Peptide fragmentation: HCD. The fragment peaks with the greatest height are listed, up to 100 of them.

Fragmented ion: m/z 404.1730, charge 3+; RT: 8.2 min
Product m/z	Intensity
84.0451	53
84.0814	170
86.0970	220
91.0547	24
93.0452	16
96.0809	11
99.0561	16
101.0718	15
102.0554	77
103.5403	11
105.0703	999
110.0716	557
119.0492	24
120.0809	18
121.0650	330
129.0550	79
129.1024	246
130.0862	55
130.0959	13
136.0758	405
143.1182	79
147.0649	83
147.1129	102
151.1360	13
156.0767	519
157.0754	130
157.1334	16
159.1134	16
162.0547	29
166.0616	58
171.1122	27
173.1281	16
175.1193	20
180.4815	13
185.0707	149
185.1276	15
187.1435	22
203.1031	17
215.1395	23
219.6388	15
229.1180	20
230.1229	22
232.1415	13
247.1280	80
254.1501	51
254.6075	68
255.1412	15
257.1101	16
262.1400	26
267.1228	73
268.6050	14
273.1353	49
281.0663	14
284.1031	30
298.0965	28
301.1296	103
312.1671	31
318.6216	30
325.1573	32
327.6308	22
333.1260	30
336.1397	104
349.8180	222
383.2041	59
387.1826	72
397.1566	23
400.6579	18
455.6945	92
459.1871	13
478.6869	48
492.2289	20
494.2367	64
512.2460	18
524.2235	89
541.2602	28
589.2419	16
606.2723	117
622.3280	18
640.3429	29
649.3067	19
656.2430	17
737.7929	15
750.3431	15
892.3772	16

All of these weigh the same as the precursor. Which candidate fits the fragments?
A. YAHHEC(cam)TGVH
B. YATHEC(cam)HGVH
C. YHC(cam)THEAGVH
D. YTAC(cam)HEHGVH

Answer: C

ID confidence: 99%
Ions assigned: 156.08 [y1 +H], 255.14 [y2 +V], 312.17 [y3 +G], 383.20 [y4 +A], 512.25 [y5 +E], 649.31 [y6 +H], 325.16 [y6(2+)], 750.34 [y7 +T], 455.69 [y8(2+) +C(cam)], 524.22 [y9(2+) +H], 349.82 [y9(3+)], 301.13 [b2 +YH], 478.69 [b8(2+)], 494.24 [y5-H2O], 892.38 [y8-H2O], 273.14 [a2], 84.05 [Imm-E-H2O], 102.06 [Imm-E], 110.07 [Imm-H], 136.08 [Imm-Y]